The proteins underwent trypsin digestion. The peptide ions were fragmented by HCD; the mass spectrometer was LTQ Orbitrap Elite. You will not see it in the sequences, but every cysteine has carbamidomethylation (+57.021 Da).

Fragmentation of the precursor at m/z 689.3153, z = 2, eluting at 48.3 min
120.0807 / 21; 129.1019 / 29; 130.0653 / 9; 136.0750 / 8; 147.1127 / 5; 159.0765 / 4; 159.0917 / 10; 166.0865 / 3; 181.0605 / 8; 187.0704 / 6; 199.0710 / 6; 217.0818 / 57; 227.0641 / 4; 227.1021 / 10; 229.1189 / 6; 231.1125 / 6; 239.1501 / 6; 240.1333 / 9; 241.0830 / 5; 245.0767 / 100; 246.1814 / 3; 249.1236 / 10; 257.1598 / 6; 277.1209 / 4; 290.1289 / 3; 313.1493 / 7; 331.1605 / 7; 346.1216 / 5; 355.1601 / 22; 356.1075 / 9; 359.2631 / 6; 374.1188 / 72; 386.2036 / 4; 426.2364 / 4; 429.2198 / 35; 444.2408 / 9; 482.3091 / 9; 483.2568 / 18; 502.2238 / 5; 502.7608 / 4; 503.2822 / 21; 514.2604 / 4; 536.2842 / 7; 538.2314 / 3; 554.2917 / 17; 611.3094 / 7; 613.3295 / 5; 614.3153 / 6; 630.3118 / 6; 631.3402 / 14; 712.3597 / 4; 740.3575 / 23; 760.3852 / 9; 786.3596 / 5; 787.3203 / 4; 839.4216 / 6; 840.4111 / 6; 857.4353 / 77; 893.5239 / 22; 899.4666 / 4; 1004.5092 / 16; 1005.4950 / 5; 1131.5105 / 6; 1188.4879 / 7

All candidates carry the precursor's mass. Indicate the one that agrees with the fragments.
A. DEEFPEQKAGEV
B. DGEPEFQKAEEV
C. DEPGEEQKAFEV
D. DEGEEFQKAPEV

A, sequence DEEFPEQKAGEV.

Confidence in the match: confident, 99%
Fragment annotation:
imm(F) 120.08
internal GE-CO 159.08
internal GE 187.07
a2 217.08
b2-H2O 227.06
internal PE 227.10
y2-H2O 229.12
b2 245.08
internal QK 257.16
a3 346.12
internal PEQ 355.16
b3-H2O 356.11
b3 374.12
internal EQK 386.20
y8 2+ 429.22
internal PEQK 483.26
b8 2+ 502.22
y9 2+ 502.76
y5 503.28
internal PEQKA 554.29
y6-H2O 613.33
y6-NH3 614.32
y6 631.34
y7 760.39
y8-H2O 839.42
y8-NH3 840.41
y8 857.44
y9 1004.51
b10 1131.51